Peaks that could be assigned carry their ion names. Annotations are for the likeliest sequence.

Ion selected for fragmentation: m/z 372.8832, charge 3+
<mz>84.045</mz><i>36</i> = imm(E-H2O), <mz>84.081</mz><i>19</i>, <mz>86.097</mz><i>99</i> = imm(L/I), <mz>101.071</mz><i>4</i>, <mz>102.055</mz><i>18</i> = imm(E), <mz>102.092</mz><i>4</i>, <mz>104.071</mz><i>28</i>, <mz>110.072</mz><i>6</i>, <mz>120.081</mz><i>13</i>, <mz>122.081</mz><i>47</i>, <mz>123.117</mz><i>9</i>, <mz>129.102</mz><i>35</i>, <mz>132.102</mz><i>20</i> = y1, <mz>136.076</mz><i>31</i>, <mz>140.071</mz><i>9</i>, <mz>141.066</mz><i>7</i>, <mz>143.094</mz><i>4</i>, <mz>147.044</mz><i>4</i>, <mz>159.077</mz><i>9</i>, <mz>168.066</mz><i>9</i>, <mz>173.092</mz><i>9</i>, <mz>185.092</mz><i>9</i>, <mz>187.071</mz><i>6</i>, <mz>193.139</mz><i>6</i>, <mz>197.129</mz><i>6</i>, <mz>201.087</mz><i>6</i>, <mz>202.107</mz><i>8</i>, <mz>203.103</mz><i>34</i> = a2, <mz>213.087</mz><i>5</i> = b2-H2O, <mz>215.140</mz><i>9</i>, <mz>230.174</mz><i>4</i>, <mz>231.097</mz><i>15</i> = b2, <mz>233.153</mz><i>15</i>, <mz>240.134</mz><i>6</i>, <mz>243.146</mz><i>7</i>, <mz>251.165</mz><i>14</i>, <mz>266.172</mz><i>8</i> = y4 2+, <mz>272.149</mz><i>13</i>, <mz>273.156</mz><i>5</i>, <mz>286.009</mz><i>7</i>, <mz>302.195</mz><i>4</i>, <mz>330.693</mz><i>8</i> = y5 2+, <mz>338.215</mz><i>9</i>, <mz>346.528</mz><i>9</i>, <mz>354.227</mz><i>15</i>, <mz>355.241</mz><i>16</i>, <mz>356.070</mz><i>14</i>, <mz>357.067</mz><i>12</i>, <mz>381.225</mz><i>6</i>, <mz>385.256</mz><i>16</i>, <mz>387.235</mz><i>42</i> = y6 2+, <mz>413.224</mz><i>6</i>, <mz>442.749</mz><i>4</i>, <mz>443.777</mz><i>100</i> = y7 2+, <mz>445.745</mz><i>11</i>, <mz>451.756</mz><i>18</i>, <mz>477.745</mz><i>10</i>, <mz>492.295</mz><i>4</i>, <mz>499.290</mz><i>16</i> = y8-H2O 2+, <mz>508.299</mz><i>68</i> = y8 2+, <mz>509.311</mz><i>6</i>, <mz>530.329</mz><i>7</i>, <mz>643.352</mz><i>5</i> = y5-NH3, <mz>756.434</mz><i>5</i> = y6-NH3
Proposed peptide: TEILERRSL [firm, 99%]
PTMs: none
Molecular formula: C47H85N15O16
Calculated monoisotopic mass: 1115.6299 Da
Mass error: -1.9 ppm
Backbone bonds with an ion: 6 of 8
Source protein: Inhibitor of growth protein 3 (ING3, Q9NXR8)
Location: 116-124
Neutral mass: 1115.628 Da

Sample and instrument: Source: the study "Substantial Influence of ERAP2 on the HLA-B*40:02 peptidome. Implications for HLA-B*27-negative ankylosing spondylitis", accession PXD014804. Taxonomy: Homo sapiens. Sample details: strain: HMy2.C1R transfected with HLA-B*40:02; material: B lymphoblastoid cells; extract: HLA class I-bound peptides (W6/32 immunoaffinity, acid elution). Protease digestion: not performed. Instrument: Q Exactive, HCD.